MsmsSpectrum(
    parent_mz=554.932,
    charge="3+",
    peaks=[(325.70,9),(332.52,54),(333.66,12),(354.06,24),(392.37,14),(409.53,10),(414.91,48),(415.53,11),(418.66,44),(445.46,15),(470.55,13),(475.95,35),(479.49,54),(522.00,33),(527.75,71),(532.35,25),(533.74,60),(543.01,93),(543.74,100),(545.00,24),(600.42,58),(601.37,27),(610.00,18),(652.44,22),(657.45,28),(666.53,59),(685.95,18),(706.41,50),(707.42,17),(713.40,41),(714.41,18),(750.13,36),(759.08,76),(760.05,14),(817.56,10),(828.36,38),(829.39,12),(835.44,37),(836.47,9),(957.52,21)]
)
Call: THTLM[Oxidation]LDEM[Oxidation]GGIGQK [fairly high]; or TH[Oxidation]TLMLDEM[Oxidation]GGIGQK [very low]
The doubt is over which residue is modified.
Mods: oxidation on M5 and oxidation on M9; Calculated monoisotopic mass: 1661.7753 Da; Explained intensity: 57%; Protein match: NAD(P)H-quinone oxidoreductase chain 4-1 (ndhD1, P32421); Species: Synechocystis sp.; Observed mass: 1661.774 Da
Marked peaks, assuming the first: y7²⁺ 354.06, b7²⁺ 414.91, y8²⁺ 418.66, y4 445.46, y9²⁺ 475.95, b8²⁺ 479.49, y10²⁺ 532.35, b5 600.42, b5 13C 601.37, b11²⁺ 610.00, b12-H2O²⁺ 657.45, b12²⁺ 666.53, b13-H2O²⁺ 685.95, y7 706.41, y7 13C 707.42, b6 713.40, b6 13C 714.41, b14²⁺ 759.08, b7 828.36, b7 13C 829.39, y8 835.44, y8 13C 836.47, b8 957.52

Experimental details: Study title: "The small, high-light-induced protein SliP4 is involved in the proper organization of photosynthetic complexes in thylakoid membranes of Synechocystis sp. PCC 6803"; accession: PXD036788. Sample: Synechocystis sp. PCC 6803. The study characterises SliP4, a 37-amino-acid high-light-induced protein of Synechocystis sp. PCC 6803, and its association with photosystem I, photosystem II and NDH1 complexes. FLAG-tagged SliP4 and associated proteins were purified from wild-type, PSI-less and PSII-less backgrounds, separated by native and SDS gels, and gel bands or spots were identified by mass spectrometry. The protease here was trypsin. The measurements were made on LTQ Orbitrap Velos. Fragment m/z values are accurate only to about 0.5.